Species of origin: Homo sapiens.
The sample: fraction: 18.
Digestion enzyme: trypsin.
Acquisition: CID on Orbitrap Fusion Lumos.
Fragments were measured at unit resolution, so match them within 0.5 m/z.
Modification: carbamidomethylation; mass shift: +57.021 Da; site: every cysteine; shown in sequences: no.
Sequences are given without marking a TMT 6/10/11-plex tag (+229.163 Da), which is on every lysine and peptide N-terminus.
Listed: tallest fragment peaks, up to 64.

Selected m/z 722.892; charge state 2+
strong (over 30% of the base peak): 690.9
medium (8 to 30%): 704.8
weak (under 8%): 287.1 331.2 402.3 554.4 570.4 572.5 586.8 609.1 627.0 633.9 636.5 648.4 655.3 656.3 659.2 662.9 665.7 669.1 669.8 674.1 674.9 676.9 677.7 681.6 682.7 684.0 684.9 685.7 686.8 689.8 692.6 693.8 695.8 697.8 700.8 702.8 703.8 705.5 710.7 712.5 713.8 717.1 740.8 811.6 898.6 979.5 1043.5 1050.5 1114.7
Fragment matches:
- 1043.5: y10
- 713.8: parent-H2O 2+
Interpretation: TAPAAAVSPM[Oxidation]QR
How sure: highly likely, 90%
Elemental formula: C58[13C]4H106N17[15N]O19S | Theoretical neutral mass: 1443.7707 Da | Share of listed intensity explained: 4% | Cleavages seen: 1 of 11 | Protein's organism: Homo sapiens | Measured neutral mass: 1443.769 Da